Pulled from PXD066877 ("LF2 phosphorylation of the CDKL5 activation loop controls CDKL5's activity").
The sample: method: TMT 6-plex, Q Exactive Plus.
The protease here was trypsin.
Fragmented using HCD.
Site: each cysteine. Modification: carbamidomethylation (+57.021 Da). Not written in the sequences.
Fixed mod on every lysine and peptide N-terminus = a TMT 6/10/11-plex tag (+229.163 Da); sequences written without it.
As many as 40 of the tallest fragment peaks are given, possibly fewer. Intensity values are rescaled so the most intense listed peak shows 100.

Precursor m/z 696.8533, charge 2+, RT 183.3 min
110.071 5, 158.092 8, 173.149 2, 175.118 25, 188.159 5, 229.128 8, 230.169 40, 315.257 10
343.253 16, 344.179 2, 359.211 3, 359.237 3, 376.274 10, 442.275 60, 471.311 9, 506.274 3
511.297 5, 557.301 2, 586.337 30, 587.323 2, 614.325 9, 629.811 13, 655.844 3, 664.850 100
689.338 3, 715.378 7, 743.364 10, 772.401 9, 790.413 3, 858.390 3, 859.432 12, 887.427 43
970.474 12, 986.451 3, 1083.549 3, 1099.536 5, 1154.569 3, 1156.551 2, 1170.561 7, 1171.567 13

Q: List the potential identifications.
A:
#1 LQDEGDM[Oxidation]LAR | 99%

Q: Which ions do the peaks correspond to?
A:
ion	m/z
y(1)-NH3	158.092
y(1)	175.118
y(2)-NH3	229.128
intact tag	230.169
a(1)	315.257
b(1)	343.253
y(3)	359.237
y(4)-CH4SO	442.275
b(2)	471.311
y(4)	506.274
y(5)-CH4SO	557.301
b(3)	586.337
y(6)-CH4SO	614.325
parent-CH4SO++	664.850
b(4)	715.378
y(7)-CH4SO	743.364
b(5)	772.401
y(8)-CH4SO	858.390
a(6)	859.432
b(6)	887.427
y(9)-CH4SO	986.451
b(8)-CH4SO	1083.549

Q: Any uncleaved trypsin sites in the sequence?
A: No missed cleavages.